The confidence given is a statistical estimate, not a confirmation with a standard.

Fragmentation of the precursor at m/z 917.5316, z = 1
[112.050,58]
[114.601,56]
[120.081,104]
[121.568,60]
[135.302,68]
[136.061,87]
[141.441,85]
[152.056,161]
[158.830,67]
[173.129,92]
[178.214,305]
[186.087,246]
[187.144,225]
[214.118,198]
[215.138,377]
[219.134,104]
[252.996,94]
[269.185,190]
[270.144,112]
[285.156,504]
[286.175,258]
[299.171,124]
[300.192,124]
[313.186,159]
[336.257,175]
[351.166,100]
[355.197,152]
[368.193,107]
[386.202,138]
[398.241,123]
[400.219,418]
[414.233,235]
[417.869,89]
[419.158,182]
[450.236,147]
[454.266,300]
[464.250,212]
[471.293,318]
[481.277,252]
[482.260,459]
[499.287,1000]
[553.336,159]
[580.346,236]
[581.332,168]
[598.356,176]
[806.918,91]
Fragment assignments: 219.134 (y2 +SL) | 215.138 (b2 +TL) | 286.175 (b3 +A) | 400.219 (b4 +N) | 499.287 (b5 +V) | 598.356 (b6 +V) | 481.277 (b5-H2O) | 482.260 (b5-NH3) | 580.346 (b6-H2O) | 581.332 (b6-NH3) | 187.144 (a2) | 471.293 (a5) | 186.087 (internal-AN) | 214.118 (internal-NV) | 285.156 (internal-ANV) | 299.171 (internal-LAN) | 300.192 (internal-VVT) | 313.186 (internal-NVV) | 398.241 (internal-LANV) | 414.233 (internal-NVVT)
First choice: TLANVVTSL, 99%
Calculated mass: 916.5229 Da
Mass error: +1.5 ppm
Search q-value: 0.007

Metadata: Species sampled: Homo sapiens. Peptides analyzed as is, no protease digest. Fragmentation was carried out by HCD, with Orbitrap Fusion Lumos as the instrument.